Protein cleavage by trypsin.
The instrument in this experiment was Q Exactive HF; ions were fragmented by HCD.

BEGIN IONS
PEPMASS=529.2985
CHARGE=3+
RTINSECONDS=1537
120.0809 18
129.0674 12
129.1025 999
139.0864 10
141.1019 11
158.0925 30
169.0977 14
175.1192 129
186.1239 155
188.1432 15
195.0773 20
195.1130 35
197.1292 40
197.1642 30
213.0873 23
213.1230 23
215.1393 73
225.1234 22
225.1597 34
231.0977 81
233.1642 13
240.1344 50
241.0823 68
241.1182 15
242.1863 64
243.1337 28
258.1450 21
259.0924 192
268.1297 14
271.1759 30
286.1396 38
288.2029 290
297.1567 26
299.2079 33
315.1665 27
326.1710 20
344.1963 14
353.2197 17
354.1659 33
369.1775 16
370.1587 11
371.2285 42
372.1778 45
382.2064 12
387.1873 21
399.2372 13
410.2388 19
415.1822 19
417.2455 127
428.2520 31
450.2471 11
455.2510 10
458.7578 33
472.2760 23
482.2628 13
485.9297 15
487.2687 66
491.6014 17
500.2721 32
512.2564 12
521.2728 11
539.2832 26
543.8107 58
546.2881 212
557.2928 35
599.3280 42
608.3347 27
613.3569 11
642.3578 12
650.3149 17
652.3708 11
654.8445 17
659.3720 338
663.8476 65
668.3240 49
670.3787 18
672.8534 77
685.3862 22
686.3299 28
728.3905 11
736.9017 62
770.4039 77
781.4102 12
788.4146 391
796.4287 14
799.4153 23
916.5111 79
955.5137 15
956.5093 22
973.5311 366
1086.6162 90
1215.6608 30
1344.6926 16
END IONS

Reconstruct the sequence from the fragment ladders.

The precursor is at m/z 529.2985, its charge is 3+, and its neutral mass is 1584.874 Da.

Stepping through the y ions from the C-terminus, beginning from water plus a proton (19.018):
y1 175.1192: +156.1014 = R
y2 288.2029: +113.0837 = L/I
y3 417.2455: +129.0426 = E
y4 546.2881: +129.0426 = E
y5 659.3720: +113.0839 = L/I
y6 788.4146: +129.0426 = E
y7 916.5111: +128.0965 = K
y8 973.5311: +57.0200 = G
y9 1086.6162: +113.0851 = L/I
y10 1215.6608: +129.0446 = E
y11 1344.6926: +129.0318 = E
Interval from the last y ion to the full peptide (MH+): 241.19 = possibly K + L/I

b ions, from the N-terminus, starting at a proton (1.007):
b2 242.1863: +241.1790 = possibly K + L/I
b3 371.2285: +129.0422 = E
b4 500.2721: +129.0436 = E
b5 613.3569: +113.0848 = L/I
b6 670.3787: +57.0218 = G

Reading, N- to C-terminus: <241.1790>EELGKELEELR (unresolved stretches are given as masses). Any L could be I.

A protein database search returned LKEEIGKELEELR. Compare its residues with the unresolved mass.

241.1790: LK, 241.179 by calculation
Calculated mass 1584.872 Da; observed 1584.874 Da.

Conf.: near certain
Fragment matches:
158.0925,y1-NH3
175.1192,y1
186.1239,internal GK
215.1393,internal EI-CO
225.1234,internal EI-H2O
225.1597,b2-NH3
231.0977,internal EE-CO
240.1344,internal KE-H2O
241.0823,internal EE-H2O
242.1863,b2
243.1337,internal EI
258.1450,internal KE
259.0924,internal EE
271.1759,y2-NH3
288.2029,y2
297.1567,internal GKE-H2O
299.2079,internal IGK
315.1665,internal GKE
353.2197,b3-H2O
354.1659,internal EEI-H2O
369.1775,internal KEE-H2O
371.2285,b3
372.1778,internal EEI
387.1873,internal KEE
399.2372,y3-H2O
417.2455,y3
428.2520,internal EIGK
450.2471,y7-NH3++
455.2510,b8-H2O++
458.7578,y7++
472.2760,a4
482.2628,b4-H2O
487.2687,y8++
491.6014,y12+++
500.2721,b4
543.8107,y9++
546.2881,y4
599.3280,y10-H2O++
608.3347,y10++
613.3569,b5
652.3708,b6-H2O
659.3720,y5
663.8476,y11-H2O++
670.3787,b6
672.8534,y11++
728.3905,y12-NH3++
736.9017,y12++
770.4039,y6-H2O
788.4146,y6
916.5111,y7
955.5137,y8-H2O
956.5093,y8-NH3
973.5311,y8
1086.6162,y9
1215.6608,y10
1344.6926,y11